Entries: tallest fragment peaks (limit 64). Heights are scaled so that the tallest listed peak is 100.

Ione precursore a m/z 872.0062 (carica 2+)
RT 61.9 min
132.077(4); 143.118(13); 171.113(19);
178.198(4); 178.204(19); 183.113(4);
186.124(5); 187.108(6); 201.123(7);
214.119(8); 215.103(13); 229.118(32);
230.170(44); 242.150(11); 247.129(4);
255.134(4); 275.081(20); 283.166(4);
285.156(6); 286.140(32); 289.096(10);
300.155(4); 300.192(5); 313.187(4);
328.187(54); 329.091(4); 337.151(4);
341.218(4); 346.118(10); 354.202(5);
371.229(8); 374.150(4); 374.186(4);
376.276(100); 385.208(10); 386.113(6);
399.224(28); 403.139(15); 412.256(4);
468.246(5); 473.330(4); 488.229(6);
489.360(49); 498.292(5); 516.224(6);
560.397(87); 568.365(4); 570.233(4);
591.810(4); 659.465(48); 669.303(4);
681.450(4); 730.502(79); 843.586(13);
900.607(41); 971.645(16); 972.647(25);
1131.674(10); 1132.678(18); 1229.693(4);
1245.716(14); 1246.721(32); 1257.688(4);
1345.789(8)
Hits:
#1 IDVAVNC[Carbamidomethyl]AGIAVAIK[TMT6plex]: high, 99%
Elemental formula: C74[13C]4H136N19[15N]O22S
Explained intensity: 80%
Protein: 3-hydroxyacyl-CoA dehydrogenase type-2 (Hsd17b10, O08756)
Residues: 85-99
Neutral mass: 1741.998 Da
Order taken from the database: I1-D2
Annotated peaks: y1 = 376.28 | y2 = 489.36 | y3 = 560.40 | y4 = 659.47 | y5 = 730.50 | y6 = 843.59 | y7 = 900.61 | y8 = 971.65 | y9 = 1131.67 | y10 = 1245.72 | b2 = 229.12 | b3 = 328.19 | b4 = 399.22 | b5 = 498.29 | a2 = 201.12 | a3 = 300.19 | a4 = 371.23 | int VA-CO = 143.12 | int VA = 171.11 | int VN-CO = 186.12 | int DV-CO = 187.11 | int VN = 214.12 | int DV = 215.10 | int AGI = 242.15 | int NC[Carbamidomethyl] = 275.08 | int AVN = 285.16 | int DVA = 286.14 | int C[Carbamidomethyl]AG = 289.10 | int AGIA = 313.19 | int GIAV = 341.22 | int NC[Carbamidomethyl]A = 346.12 | int VNC[Carbamidomethyl] = 374.15 | int DVAV = 385.21 | int NC[Carbamidomethyl]AG = 403.14 | tag ion = 230.17

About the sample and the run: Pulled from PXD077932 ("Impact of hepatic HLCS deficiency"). The biological source of the sample is Mus musculus. Peptides were generated by digestion with trypsin. MS/MS on Orbitrap Fusion Lumos, fragmentation by HCD.